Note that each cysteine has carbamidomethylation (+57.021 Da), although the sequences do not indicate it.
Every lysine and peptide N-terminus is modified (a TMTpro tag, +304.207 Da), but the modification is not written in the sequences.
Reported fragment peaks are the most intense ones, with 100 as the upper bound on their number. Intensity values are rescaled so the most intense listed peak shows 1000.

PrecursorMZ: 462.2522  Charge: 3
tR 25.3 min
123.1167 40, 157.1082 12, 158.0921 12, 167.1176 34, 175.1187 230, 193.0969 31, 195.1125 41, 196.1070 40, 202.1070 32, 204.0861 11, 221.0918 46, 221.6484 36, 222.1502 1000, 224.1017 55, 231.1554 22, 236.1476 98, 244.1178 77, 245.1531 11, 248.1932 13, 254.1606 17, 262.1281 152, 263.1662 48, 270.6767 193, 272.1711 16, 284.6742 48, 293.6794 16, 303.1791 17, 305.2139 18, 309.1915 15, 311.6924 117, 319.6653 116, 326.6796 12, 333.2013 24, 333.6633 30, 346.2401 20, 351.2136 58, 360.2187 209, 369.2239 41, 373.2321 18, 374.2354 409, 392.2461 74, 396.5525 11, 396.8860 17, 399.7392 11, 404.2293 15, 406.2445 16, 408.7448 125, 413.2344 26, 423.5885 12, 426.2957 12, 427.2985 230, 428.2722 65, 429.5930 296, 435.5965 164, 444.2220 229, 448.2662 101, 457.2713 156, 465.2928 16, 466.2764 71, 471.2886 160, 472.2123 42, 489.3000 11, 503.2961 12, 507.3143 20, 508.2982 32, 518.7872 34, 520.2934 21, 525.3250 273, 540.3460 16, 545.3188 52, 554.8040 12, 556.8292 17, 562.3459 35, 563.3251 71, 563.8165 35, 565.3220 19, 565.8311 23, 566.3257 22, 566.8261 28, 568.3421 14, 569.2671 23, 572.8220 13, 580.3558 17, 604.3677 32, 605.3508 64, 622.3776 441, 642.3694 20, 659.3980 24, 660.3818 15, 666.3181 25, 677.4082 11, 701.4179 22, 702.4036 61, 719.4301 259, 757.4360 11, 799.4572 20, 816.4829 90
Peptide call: S[Phospho]PPPPPPRR
How sure: secure
PTMs: phosphorylation on S1
Formula: C53[13C]7H99N16[15N]2O17P
Precursor mass error: -0.1 ppm
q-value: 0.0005
Organism: Homo sapiens
Precursor neutral mass: 1383.735 Da
Peak labels: y1-H2O+ = 157.1082, y1-NH3+ = 158.0921, int(PP-CO) = 167.1176, y1+ = 175.1187, int(PP) = 195.1125, int(PR) = 254.1606, y4++ = 263.1662, y5-NH3++ = 303.1791, cleaved tag = 305.2139, y5++ = 311.6924, int(PPR) = 351.2136, y6++ = 360.2187, y7++ = 408.7448, y3+ = 428.2722, p-H3PO4+++ = 429.5930, a1+ = 444.2220, int(PPPR) = 448.2662, y8++ = 457.2713, b2-H3PO4+ = 471.2886, b1+ = 472.2123, y4-H2O+ = 507.3143, y4-NH3+ = 508.2982, y4+ = 525.3250, int(PPPPR) = 545.3188, b8-H3PO4++ = 556.8292, b3-H3PO4+ = 568.3421, b2+ = 569.2671, y5-NH3+ = 605.3508, y5+ = 622.3776, int(PPPPPR) = 642.3694, b3+ = 666.3181, y6-NH3+ = 702.4036, y6+ = 719.4301, y7-NH3+ = 799.4572, y7+ = 816.4829

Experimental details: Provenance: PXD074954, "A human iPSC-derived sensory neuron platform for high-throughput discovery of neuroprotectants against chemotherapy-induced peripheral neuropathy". The analysed material came from Homo sapiens. The sample: run type: fraction series; extract: Fe-NTA phosphopeptide enrichment; fraction: 19. Digest: trypsin. Mass spectrometer Orbitrap Ascend, fragmentation HCD.